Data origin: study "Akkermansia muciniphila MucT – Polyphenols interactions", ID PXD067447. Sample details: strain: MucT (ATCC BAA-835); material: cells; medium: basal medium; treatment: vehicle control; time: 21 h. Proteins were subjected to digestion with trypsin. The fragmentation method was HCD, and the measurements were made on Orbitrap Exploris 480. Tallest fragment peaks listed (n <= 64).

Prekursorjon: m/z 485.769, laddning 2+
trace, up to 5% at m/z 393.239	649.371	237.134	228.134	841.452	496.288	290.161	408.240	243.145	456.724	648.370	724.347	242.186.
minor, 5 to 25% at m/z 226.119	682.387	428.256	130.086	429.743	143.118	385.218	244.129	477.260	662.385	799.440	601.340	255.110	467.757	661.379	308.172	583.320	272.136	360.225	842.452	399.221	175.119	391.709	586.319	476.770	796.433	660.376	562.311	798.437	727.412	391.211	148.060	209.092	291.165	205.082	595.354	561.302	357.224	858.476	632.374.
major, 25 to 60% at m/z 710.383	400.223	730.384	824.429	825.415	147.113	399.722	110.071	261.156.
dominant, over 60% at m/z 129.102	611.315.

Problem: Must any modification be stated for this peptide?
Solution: No, nothing to report.

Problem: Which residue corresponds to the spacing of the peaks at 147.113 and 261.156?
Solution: Observed 114.043, residue mass 114.043, matched to asparagine (N).

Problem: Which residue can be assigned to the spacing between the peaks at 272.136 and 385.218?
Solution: A residue mass of 113.084, that of leucine or isoleucine (L/I), matches the observed gap of 113.082.

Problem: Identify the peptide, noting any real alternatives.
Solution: DRIPEVNK
P(correct): 0.99
Alternatives: n/a

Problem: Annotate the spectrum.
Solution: 147.113 [y1 +K]; 261.156 [y2 +N]; 360.225 [y3 +V]; 586.319 [y5 +PE]; 428.256 [y7(2+) +RI]; 272.136 [b2 +DR]; 385.218 [b3 +I]; 611.315 [b5 +PE]; 710.383 [b6 +V]; 824.429 [b7 +N]; 129.102 [y1-H2O]; 130.086 [y1-NH3]; 243.145 [y2-H2O]; 244.129 [y2-NH3]; 255.110 [b2-NH3]; 357.224 [a3]; 583.320 [a5]; 682.387 [a6]; 796.433 [a7]; 476.770 [precursor-H2O(2+)]; 477.260 [precursor-NH3(2+)]; 496.288 [int(RIPE)]

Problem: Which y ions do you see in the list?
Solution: y1, y2, y3, y5 and y7.

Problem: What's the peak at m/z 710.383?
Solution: m/z 710.383: b6, the first 6 residues (DRIPEV), charge 1+.

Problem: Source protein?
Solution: Thioredoxin family protein (Amuc_0852, B2UQF0), residues 37 to 44.